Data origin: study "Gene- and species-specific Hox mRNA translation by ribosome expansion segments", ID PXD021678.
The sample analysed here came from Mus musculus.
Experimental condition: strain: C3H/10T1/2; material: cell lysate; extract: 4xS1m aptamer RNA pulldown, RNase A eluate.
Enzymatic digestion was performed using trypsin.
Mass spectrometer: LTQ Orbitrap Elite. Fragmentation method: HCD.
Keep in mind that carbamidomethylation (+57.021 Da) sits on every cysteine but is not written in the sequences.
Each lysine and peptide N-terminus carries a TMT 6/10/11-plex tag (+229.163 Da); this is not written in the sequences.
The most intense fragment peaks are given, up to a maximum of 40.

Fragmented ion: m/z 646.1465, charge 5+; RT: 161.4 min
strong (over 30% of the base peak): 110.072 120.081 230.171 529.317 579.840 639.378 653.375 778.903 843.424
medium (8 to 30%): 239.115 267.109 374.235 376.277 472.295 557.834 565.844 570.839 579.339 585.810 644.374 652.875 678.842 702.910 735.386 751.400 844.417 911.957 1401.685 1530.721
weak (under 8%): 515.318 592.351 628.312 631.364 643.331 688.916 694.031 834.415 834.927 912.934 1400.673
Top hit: CKPVNTFVHESLADVQAVCSQK plus a sodium ion in place of a proton (+21.982 Da), site not determined
Assignment confidence: fairly confident
Source protein: Ribonuclease pancreatic (RNASE1, P61823) | Position in protein: 66-87 | Taxon: Bos taurus
Matched peaks: 110.072 -> imm H | 579.840 -> b6++ | 653.375 -> b7++ | 529.317 -> b5++ | 778.903 -> y12++ | 120.081 -> imm F | 843.424 -> y13++ | 230.171 -> intact tag | 702.910 -> b8++ | 472.295 -> b4++ | 678.842 -> y10++ | 911.957 -> y14++ | 735.386 -> y11++ | 374.235 -> b2++ | 570.839 -> b6-H2O++ | 644.374 -> b7-H2O++ | 267.109 -> internal HE | 376.277 -> y1 | 751.400 -> y4 | 239.115 -> internal HE-CO | 643.331 -> y9++ | 834.415 -> y13-H2O++